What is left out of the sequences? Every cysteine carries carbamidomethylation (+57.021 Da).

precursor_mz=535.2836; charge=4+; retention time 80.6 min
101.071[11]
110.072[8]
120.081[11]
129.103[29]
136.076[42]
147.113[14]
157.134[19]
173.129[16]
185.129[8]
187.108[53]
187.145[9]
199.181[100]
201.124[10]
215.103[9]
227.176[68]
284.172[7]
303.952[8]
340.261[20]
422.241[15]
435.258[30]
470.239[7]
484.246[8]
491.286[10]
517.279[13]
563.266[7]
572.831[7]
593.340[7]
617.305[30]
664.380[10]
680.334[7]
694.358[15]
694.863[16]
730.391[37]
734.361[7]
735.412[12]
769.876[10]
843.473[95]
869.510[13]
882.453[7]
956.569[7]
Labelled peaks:
129.103: y1-H2O
136.076: imm Y
147.113: y1
517.279: b5
572.831: y9^2
680.334: b6
Interpretation: KYAPGYNAEVGDKWIWLK (possible, 60%)
Observed mass: 2137.105 Da

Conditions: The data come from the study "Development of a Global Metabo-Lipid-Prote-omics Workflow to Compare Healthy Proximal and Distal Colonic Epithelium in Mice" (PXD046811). The biological source of the sample is Mus musculus. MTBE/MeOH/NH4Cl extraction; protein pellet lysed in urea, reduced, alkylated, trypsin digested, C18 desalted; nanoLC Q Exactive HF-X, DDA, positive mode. Conditions of this sample: genotype: wild type; health: healthy. Peptides were produced with trypsin as the protease. Instrument: Q Exactive HF-X (fragmentation by HCD).